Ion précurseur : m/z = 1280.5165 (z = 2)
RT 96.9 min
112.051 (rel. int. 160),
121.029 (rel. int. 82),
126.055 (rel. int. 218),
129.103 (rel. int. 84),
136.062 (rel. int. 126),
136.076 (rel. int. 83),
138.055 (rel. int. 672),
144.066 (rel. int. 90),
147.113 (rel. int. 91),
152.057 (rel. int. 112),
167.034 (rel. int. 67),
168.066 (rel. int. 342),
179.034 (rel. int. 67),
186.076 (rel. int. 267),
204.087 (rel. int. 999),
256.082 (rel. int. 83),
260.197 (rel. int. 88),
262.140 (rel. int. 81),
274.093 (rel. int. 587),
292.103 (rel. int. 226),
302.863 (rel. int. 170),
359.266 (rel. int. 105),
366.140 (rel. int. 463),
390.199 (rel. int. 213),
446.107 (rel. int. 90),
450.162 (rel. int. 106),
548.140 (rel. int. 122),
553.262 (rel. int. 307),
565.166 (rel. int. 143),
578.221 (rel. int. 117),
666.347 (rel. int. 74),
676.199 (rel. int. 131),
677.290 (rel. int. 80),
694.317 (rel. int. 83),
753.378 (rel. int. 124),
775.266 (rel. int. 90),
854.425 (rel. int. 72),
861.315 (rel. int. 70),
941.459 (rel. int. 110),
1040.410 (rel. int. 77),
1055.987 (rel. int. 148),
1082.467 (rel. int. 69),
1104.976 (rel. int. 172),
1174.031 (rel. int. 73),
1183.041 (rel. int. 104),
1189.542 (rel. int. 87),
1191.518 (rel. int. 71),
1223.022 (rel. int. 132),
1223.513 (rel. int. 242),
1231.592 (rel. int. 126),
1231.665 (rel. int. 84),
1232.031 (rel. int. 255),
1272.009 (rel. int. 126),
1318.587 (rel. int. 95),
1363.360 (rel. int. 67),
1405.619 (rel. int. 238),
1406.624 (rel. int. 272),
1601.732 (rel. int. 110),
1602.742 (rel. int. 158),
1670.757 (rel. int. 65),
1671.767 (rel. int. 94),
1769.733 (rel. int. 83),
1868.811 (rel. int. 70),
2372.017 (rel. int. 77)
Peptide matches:
- QGS[+79.9663]PDQVS[+79.9663]PVSEM[+15.9949]TSTSLYQDK	almost certain
Formula: C99H160N26O47P2S
Theoretical neutral mass: 2559.0125 Da
Mass error: +2.3 ppm
Cleavages seen: 13 of 21
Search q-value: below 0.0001
Protein's organism: Homo sapiens
Peak assignments: 147.113 = y1 +K; 262.140 = y2 +D; 390.199 = y3 +Q; 553.262 = y4 +Y; 666.347 = y5 +L; 753.378 = y6 +S; 854.425 = y7 +T; 941.459 = y8 +S; 1189.542 = y10 +M[+15.9949]T; 1318.587 = y11 +E; 1405.619 = y12 +S; 1601.732 = y14 +PV; 565.166 = b5; 129.103 = y1-H2O; 1670.757 = y15-H3PO4; 548.140 = b5-NH3; 676.199 = b6-NH3; 694.317 = b7-H3PO4; 775.266 = b7-NH3; 861.315 = b8-H3PO4; 1272.009 = parent-NH3^2+; 136.076 = imm Y; 1406.624 = y12 13C; 1602.742 = y14 13C; 1671.767 = y15-H3PO4 13C

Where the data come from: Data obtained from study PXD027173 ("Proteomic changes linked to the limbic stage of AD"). Organism of origin: Homo sapiens. Recorded for this sample: material: brain tissue, entorhinal cortex; clinical group: Alzheimer's disease (Braak stage III-IV); extract: Fe(III)-IMAC phosphopeptide enrichment. The proteins had been digested by trypsin. MS/MS on Q Exactive HF, fragmentation by HCD.